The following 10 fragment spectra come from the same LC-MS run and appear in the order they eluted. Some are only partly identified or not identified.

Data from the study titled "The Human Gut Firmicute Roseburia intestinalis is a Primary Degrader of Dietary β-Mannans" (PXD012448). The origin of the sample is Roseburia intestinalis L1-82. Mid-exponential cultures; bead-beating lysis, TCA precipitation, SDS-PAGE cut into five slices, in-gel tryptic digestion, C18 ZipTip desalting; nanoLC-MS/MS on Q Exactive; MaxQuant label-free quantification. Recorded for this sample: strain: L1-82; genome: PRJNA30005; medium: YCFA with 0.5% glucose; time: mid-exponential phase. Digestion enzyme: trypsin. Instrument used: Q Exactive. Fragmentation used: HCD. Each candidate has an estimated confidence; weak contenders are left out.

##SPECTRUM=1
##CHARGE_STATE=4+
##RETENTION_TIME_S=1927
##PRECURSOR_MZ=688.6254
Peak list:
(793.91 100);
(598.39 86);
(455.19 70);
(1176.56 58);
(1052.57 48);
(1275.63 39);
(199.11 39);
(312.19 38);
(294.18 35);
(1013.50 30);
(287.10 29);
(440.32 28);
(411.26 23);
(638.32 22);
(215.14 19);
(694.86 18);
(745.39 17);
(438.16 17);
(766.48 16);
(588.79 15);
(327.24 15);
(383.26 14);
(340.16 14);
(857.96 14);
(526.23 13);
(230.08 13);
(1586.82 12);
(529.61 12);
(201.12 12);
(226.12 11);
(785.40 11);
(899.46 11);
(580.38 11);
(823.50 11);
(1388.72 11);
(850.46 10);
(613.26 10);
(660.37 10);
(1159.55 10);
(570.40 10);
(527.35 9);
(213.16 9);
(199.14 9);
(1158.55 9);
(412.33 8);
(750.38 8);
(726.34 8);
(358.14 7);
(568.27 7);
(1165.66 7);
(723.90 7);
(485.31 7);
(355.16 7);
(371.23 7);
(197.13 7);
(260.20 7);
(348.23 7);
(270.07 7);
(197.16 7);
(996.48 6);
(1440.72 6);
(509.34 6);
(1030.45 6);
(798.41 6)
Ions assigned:
260.20  y2 +LK
798.41  y6
899.46  y7 +T
1013.50  y8 +N
1176.56  y9 +Y
588.79  y9++
1275.63  y10 +V
638.32  y10++
1388.72  y11 +I
694.86  y11++
745.39  y12++ +T
1586.82  y13 +P
793.91  y13++
529.61  y13+++
850.46  y14++ +L
327.24  b3 +KVV
440.32  b4 +I
527.35  b5 +S
598.39  b6 +A
348.23  b7++ +P
766.48  b8 +A
823.50  b9 +G
1052.57  b11 +ND
1165.66  b12 +L
996.48  y8-NH3
1158.55  y9-H2O
1159.55  y9-NH3
785.40  y13-NH3++
509.34  b5-H2O
580.38  b6-H2O
412.33  a4
570.40  a6
197.13  internal TI-H2O
199.11  internal PT
199.14  internal VV
201.12  internal IS
213.16  internal VI
215.14  internal TI
226.12  internal PAG
230.08  internal ND
287.10  internal GND
294.18  internal LPT-H2O
312.19  internal LPT
340.16  internal PAGN
358.14  internal AGND
371.23  internal VISA
411.26  internal PTIV
455.19  internal PAGND
568.27  internal PAGNDL
Leading candidate: KVVISAPAGNDLPTIVYNTNH[+57.0215]ETLK [50%]; else KVVISAPAGNDLPTIVYNTNHE[+57.0215]TLK [20%]

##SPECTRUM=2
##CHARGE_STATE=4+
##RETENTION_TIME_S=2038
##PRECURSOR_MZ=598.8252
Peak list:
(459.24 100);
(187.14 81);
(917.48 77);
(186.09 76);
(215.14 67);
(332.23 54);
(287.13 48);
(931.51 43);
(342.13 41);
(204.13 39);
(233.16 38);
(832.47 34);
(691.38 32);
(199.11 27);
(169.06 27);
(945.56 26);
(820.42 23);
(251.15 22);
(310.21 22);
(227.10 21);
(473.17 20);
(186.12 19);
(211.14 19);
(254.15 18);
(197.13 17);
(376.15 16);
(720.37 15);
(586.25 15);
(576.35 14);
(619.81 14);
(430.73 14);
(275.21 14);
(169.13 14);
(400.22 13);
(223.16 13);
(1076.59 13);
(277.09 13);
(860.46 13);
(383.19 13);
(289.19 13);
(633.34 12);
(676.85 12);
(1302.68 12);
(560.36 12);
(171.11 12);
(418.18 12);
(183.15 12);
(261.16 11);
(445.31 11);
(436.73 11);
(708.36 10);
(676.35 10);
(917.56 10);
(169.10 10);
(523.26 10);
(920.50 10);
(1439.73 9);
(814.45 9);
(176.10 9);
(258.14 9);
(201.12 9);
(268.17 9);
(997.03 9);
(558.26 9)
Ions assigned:
204.13  y1 +K[+57.0215]
332.23  y2 +K
445.31  y3 +I
576.35  y4 +M
691.38  y5 +D
820.42  y6 +E
917.48  y7 +P
459.24  y7++
1302.68  y12
1439.73  y13 +H
720.37  y13++
931.51  y17++
997.03  y18++ +M
215.14  b2 +LT
400.22  b4 +GQ
186.12  y1-H2O
197.13  b2-H2O
254.15  b3-H2O
383.19  b4-NH3
187.14  a2
171.11  internal GI
183.15  internal PL-CO
186.09  internal GQ
199.11  internal PE-CO
211.14  internal PL
223.16  internal LH-CO
227.10  internal PE
251.15  internal LH
268.17  internal GIP
287.13  internal TGQ
310.21  internal PLV
342.13  internal PED
418.18  internal TGQM
473.17  internal PEDM
560.36  internal PLVLH
586.25  internal PEDMI
Leading candidate: LTGQMPLVLHGGTGIPEDMIKK[+57.0215] [40%]; else LTGQMPLVLHGGTGIPEDMIK[+57.0215]K [35%]

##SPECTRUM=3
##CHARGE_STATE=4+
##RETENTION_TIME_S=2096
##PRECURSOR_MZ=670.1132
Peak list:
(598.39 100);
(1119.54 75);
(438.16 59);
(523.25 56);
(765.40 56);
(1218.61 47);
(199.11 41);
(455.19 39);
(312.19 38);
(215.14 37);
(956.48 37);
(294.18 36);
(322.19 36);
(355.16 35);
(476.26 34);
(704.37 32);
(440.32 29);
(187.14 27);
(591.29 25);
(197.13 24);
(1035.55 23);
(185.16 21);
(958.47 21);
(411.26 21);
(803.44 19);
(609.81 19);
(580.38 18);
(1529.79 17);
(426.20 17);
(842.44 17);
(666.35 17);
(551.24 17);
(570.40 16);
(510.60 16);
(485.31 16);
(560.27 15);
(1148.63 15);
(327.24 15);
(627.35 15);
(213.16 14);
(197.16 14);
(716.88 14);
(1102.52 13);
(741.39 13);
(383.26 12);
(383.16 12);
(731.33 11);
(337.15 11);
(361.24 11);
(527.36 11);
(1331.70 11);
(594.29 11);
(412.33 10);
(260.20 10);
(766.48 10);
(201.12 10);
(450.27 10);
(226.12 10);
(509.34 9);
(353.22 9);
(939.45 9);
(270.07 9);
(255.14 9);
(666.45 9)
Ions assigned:
260.20  y2 +LK
361.24  y3 +T
627.35  y5 +HE
741.39  y6 +N
842.44  y7 +T
956.48  y8 +N
1119.54  y9 +Y
560.27  y9++
1218.61  y10 +V
609.81  y10++
1331.70  y11 +I
666.35  y11++
716.88  y12++ +T
1529.79  y13 +P
765.40  y13++
510.60  y13+++
327.24  b3 +KVV
440.32  b4 +I
527.36  b5 +S
598.39  b6 +A
766.48  b8 +PA
1035.55  b11 +GN[-17.0265]D
1148.63  b12 +L
939.45  y8-NH3
1102.52  y9-NH3
509.34  b5-H2O
580.38  b6-H2O
412.33  a4
570.40  a6
185.16  internal VI-CO
187.14  internal TI-CO
197.13  internal TI-H2O
199.11  internal PT
201.12  internal IS
213.16  internal VI
215.14  internal TI
226.12  internal PAG
270.07  internal GN[-17.0265]D
294.18  internal LPT-H2O
312.19  internal LPT
383.16  internal GN[-17.0265]DL
411.26  internal PTIV
438.16  internal PAGN[-17.0265]D
551.24  internal PAGN[-17.0265]DL
Leading candidate: KVVISAPAGN[-17.0265]DLPTIVYNTNHETLK [70%]

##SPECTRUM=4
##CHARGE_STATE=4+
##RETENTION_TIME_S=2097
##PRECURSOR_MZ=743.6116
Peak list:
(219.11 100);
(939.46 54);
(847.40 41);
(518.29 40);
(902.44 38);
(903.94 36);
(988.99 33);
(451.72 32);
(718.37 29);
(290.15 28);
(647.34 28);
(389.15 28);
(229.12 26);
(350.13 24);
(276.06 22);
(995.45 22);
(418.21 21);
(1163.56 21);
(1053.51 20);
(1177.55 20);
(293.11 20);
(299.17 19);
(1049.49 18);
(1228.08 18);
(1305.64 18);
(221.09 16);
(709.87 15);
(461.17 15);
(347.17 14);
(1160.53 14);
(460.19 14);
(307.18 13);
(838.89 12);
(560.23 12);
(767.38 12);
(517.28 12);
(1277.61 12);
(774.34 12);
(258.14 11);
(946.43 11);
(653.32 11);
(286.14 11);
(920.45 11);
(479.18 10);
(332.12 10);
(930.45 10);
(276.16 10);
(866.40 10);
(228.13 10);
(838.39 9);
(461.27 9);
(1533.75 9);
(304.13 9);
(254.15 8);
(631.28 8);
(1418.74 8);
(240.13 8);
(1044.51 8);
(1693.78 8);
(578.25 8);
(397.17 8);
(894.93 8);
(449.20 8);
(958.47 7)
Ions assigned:
276.16  y2 +EK
461.27  y4 +GK
518.29  y5 +G
647.34  y6 +E
718.37  y7 +A
920.45  y8 +W[+15.9949]
1049.49  y9 +E
1177.55  y10 +Q
1305.64  y11 +K
653.32  y11++
1418.74  y12 +I
709.87  y12++
1533.75  y13 +D
767.38  y13++
1693.78  y14 +C[+57.0215]
847.40  y14++
903.94  y15++ +L
939.46  y16++ +A
988.99  y17++ +V
1053.51  y18++ +E
1163.56  y20++ +GY
1228.08  y21++ +E
1277.61  y22++ +V
219.11  b2 +AF
290.15  b3 +A
418.21  b4 +Q
517.28  b5 +V
866.40  b8 +EGY
995.45  b9 +E
258.14  y2-H2O
902.44  y8-H2O
451.72  y8-H2O++
1160.53  y10-NH3
838.39  y14-H2O++
838.89  y14-NH3++
894.93  y15-H2O++
930.45  y16-H2O++
1044.51  y18-H2O++
221.09  internal GY
228.13  internal QV
229.12  internal VE
276.06  internal C[+57.0215]D
286.14  internal VEG
293.11  internal YE
299.17  internal AQV
304.13  internal EW[+15.9949]-CO
332.12  internal EW[+15.9949]
347.17  internal FAQ
350.13  internal EGY
389.15  internal LC[+57.0215]D
449.20  internal VEGY
460.19  internal QEW[+15.9949]
479.18  internal EGYE
Leading candidate: AFAQVEGYEVALC[+57.0215]DIKQEW[+15.9949]AEGGKEK [90%]

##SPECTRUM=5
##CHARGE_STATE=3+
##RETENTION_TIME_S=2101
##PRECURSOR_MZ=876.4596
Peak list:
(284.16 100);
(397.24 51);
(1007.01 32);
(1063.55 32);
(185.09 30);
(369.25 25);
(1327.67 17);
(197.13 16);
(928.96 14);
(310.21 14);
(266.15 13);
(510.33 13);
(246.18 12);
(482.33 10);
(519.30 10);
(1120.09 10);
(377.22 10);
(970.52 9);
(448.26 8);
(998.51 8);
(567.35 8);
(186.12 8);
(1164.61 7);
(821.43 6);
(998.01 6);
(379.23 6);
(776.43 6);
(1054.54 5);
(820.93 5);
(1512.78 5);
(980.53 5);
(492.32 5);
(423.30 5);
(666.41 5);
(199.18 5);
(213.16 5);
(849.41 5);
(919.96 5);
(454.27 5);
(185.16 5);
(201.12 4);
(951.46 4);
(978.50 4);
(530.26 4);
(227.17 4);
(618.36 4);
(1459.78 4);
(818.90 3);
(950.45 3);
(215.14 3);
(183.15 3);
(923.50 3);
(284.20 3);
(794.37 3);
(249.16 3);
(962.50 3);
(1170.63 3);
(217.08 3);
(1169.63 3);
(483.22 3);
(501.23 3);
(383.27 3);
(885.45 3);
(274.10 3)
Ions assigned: no ion series assigned
Leading candidate: not identified

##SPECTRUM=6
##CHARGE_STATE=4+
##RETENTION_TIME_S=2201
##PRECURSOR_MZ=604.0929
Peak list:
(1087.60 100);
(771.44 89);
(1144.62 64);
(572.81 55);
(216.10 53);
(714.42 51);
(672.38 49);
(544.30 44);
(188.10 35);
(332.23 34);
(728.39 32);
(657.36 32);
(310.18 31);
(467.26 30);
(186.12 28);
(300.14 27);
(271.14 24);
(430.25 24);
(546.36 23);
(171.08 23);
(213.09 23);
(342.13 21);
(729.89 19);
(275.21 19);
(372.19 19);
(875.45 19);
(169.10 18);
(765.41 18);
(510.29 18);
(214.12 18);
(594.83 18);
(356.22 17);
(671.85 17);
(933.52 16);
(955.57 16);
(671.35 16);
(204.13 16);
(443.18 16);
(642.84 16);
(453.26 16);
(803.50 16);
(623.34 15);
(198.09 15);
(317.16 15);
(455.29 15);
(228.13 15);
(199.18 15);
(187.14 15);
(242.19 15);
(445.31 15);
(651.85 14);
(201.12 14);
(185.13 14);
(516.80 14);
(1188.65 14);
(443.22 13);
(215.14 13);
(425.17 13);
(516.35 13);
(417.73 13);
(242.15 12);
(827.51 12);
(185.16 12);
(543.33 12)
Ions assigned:
275.21  y2 +KK
546.36  y5 +SAI
1087.60  y10
544.30  y10++
1188.65  y11 +T
594.83  y11++
651.85  y12++ +N
729.89  y14++ +GV
765.41  y15++ +A
317.16  b2 +[+57.0215]-MK
430.25  b3 +L
543.33  b4 +I
672.38  b5 +E
771.44  b6 +V
955.57  b8 +IA
642.84  y12-H2O++
300.14  b2-NH3
228.13  internal AGV
242.15  internal IAG
271.14  internal GVN
342.13  internal PDE
356.22  internal LIE
372.19  internal GVNT
443.18  internal TPDE
455.29  internal LIEV
Leading candidate: [+57.0215]-MKLIEVIAGVNTPDETVSAIKK [40%]; else MK[+57.0215]LIEVIAGVNTPDETVSAIKK [30%]

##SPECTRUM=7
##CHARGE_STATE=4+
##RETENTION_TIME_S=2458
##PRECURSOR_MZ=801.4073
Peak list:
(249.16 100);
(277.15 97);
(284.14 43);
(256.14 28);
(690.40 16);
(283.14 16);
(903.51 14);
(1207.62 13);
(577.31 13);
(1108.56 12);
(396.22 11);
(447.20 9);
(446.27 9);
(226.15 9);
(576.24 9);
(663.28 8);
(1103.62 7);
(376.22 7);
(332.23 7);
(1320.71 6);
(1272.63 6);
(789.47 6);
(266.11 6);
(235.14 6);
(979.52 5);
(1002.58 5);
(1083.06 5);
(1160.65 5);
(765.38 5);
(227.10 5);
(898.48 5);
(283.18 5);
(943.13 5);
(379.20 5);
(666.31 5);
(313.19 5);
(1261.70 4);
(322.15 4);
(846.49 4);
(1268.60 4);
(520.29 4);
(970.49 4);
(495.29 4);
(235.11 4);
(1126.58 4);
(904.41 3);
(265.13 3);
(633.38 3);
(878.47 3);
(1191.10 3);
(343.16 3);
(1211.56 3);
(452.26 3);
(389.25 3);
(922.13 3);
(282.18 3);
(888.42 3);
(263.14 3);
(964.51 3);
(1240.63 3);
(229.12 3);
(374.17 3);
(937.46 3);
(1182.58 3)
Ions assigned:
332.23  y2 +K[+57.0215]K
446.27  y3 +N
577.31  y4 +M
690.40  y5 +L
789.47  y6 +V
903.51  y7 +N
452.26  y7++
1002.58  y8 +V
1103.62  y9 +T
1160.65  y10 +G
1261.70  y11 +T
970.49  y17++
1083.06  y19++ +PK
1126.58  y20++ +S
1191.10  y21++ +E
1272.63  y22++ +Y
943.13  y24+++ +PW
277.15  b2 +LY
376.22  b3 +V
1182.58  y21-NH3++
1240.63  y22-CH4SO++
249.16  a2
226.15  internal PK
227.10  internal PE
235.14  internal YV-CO
256.14  internal PW-CO
263.14  internal YV
284.14  internal PW
313.19  internal SPK
374.17  internal PEF
447.20  internal PWY
576.24  internal PWYE
663.28  internal PWYES
Leading candidate: LYVPWYESPKPEFTGM[+15.9949]TGTVNVLMNK[+57.0215]K [65%]; else LYVPWYESPKPEFTGM[+15.9949]TGTVNVLMNKK[+57.0215] [5%]

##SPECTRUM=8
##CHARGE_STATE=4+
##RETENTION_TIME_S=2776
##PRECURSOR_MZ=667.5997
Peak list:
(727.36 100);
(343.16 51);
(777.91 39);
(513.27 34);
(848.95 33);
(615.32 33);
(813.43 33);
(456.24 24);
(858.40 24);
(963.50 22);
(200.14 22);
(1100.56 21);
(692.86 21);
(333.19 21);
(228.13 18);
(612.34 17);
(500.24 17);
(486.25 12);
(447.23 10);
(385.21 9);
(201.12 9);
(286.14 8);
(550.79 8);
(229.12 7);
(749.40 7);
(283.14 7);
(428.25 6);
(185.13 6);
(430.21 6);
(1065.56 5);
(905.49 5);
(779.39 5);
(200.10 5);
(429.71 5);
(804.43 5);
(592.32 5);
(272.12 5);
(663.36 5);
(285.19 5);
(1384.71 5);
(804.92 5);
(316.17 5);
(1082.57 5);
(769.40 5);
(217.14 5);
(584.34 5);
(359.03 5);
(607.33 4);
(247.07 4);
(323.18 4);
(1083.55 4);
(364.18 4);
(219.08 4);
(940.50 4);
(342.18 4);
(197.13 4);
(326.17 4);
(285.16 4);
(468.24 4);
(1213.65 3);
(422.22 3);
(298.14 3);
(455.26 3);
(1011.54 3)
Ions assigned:
333.19  y2 +WK
447.23  y3 +N
615.32  y5 +PA
963.50  y8 +GKY
1100.56  y9 +H
550.79  y9++
1213.65  y10 +I
607.33  y10++
1384.71  y12 +GN
692.86  y12++
749.40  y13++ +I
777.91  y14++ +G
813.43  y15++ +A
848.95  y16++ +A
905.49  y17++ +L
228.13  b2 +[+57.0215]-VA
343.16  b3 +D
456.24  b4 +L
513.27  b5 +G
612.34  b6 +V
727.36  b7 +D
858.40  b8 +M
316.17  y2-NH3
430.21  y3-NH3
769.40  y14-NH3++
804.92  y15-NH3++
200.14  a2
428.25  a4
584.34  a6
185.13  internal LA
200.10  internal AAG
201.12  internal DL-CO
219.08  internal DM-CO
229.12  internal DL
247.07  internal DM
272.12  internal GVD
283.14  internal PAN
285.16  internal IGN
286.14  internal DLG
323.18  internal HGK
342.18  internal GIGN
385.21  internal DLGV
422.22  internal GNIH
486.25  internal HGKY
Leading candidate: [+57.0215]-VADLGVDMLAAGIGNIHGKYPANWK [75%]

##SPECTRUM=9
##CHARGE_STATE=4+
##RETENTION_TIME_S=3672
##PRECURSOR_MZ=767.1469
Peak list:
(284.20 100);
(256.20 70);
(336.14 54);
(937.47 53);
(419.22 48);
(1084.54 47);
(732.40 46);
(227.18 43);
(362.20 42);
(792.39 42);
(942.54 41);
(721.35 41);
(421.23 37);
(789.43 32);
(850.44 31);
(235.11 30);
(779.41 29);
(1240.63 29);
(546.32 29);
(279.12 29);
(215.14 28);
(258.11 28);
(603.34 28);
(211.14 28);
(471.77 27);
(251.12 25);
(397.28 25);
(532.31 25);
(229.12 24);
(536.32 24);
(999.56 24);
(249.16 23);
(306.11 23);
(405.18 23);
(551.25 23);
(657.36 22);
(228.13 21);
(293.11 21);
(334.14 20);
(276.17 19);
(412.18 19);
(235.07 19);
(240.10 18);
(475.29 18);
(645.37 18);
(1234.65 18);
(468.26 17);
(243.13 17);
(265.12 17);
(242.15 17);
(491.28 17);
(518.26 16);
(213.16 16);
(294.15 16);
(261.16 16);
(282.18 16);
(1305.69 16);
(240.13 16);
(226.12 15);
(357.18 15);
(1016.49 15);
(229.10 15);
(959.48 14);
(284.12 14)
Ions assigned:
362.20  y4
475.29  y5 +I
546.32  y6 +A
732.40  y7 +W
942.54  y9 +PI
471.77  y9++
1234.65  y11 +YE
1305.69  y12 +A
1016.49  b9
Leading candidate: SDLK[+57.0215]DVTAEQVASM[+15.9949]VIAYEPIWAIGTGK [20%]; else [+57.0215]-SDLKDVTAEQVASM[+15.9949]VIAYEPIWAIGTGK [5%]

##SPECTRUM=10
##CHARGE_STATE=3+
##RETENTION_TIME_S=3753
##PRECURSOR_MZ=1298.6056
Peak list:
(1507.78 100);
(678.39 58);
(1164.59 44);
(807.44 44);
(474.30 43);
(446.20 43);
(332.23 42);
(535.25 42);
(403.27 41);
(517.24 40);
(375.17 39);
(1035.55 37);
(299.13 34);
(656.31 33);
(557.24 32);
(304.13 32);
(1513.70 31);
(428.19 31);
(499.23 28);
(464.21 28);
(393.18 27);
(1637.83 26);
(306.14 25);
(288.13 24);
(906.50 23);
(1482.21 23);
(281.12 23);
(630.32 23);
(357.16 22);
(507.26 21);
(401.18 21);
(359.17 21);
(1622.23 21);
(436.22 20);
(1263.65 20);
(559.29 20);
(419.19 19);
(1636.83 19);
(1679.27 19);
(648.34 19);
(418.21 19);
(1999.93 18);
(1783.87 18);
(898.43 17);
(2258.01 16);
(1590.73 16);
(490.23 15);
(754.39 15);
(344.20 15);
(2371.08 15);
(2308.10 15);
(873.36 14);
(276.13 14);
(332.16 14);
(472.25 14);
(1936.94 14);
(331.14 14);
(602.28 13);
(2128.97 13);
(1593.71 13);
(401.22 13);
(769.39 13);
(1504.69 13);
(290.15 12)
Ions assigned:
332.23  y3 +GKK
403.27  y4 +A
474.30  y5 +A
678.39  y7 +GF
807.44  y8 +E
906.50  y9 +V
1035.55  y10 +E
1164.59  y11 +E
1263.65  y12 +V
1507.78  y14 +PF
754.39  y14++
1636.83  y15 +E
1783.87  y16 +M[+15.9949]
1999.93  y18 +SE
2128.97  y19 +E
2258.01  y20 +E
2371.08  y21 +L
1513.70  y28++
1593.71  y29++ +C[+57.0215]
1622.23  y30++ +G
464.21  b5
535.25  b6 +A
648.34  b7 +L
1504.69  y28-H2O++
299.13  b4-H2O
446.20  b5-H2O
517.24  b6-H2O
630.32  b7-H2O
436.22  a5
507.26  a6
276.13  internal GFA
288.13  internal SFA-H2O
290.15  internal FAA
306.14  internal SFA
331.14  internal LGC[+57.0215]
344.20  internal PFV
357.16  internal PAMG
393.18  internal ASSF
557.24  internal PAMGAE
602.28  internal PFVEE
1637.83  y15 M+1
Leading candidate: AASSFALGC[+57.0215]PAMGAEVLEESEM[+15.9949]EPFVEEVEGFAAGKK selected as M+3 [99%]